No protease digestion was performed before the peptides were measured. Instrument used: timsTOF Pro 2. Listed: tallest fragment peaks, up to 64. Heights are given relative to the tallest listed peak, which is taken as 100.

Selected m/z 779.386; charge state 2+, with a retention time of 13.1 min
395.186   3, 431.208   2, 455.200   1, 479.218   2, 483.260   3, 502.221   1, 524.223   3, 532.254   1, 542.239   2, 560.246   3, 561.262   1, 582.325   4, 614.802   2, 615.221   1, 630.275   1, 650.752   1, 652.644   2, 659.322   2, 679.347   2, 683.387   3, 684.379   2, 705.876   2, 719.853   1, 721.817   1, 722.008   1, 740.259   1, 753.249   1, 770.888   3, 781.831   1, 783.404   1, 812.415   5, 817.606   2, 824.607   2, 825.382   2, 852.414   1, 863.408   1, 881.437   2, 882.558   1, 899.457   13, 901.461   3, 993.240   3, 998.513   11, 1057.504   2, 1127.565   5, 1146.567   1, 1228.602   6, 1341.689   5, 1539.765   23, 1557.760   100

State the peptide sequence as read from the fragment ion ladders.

Neutral mass 1556.757 Da (precursor m/z 779.386, 2+).

From a start of water plus a proton (19.018), the y ions read from the C-terminal end:
y 483.260: +464.242 = a gap that this step does not resolve
y 582.325: +99.065 = V
y 683.387: +101.062 = T
y 812.415: +129.028 = E
y 899.457: +87.042 = S
y 998.513: +99.056 = V
y 1127.565: +129.052 = E
y 1228.602: +101.037 = T
y 1341.689: +113.087 = L/I
Beyond the last y ion, up to the whole peptide (MH+): 216.08 = possibly C + L/I, or D + T, or E + S (order not shown)

b ladder (N-terminus first), start = proton (1.007):
b 431.208: +430.201 = a gap that this step does not resolve
b 560.246: +129.038 = E
b 659.322: +99.076 = V
b 1146.567: +487.245 = a gap that this step does not resolve
From the last b ion up to MH+ less water: 393.19 = a gap that this step does not resolve

Given the precursor mass, the b ion at 1146.567 and the y ion at 483.260 break bonds that are 71.06 apart: A

Partial sequence: {216.08}LTEVSETVA{393.19}. Each L may be isoleucine.

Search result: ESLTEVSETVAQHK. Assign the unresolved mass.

Gap 216.08 -> ES (216.075)
Gap 393.19 -> QHK (393.212)
Total: 1556.768 Da calculated, 1556.757 Da from the precursor.

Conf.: very strong, 99%
Labelled peaks: 395.19 = y3-NH3; 431.21 = b4; 483.26 = y4; 532.25 = a5; 542.24 = b5-H2O; 560.25 = b5; 582.33 = y5; 614.80 = y11(2+); 659.32 = b6; 683.39 = y6; 684.38 = y6 isotope; 705.88 = y13-H2O(2+); 770.89 = precursor-NH3(2+); 812.42 = y7; 881.44 = y8-H2O; 899.46 = y8; 998.51 = y9; 1057.50 = b10-H2O; 1127.57 = y10; 1146.57 = b11; 1228.60 = y11; 1341.69 = y12; 1557.76 = precursor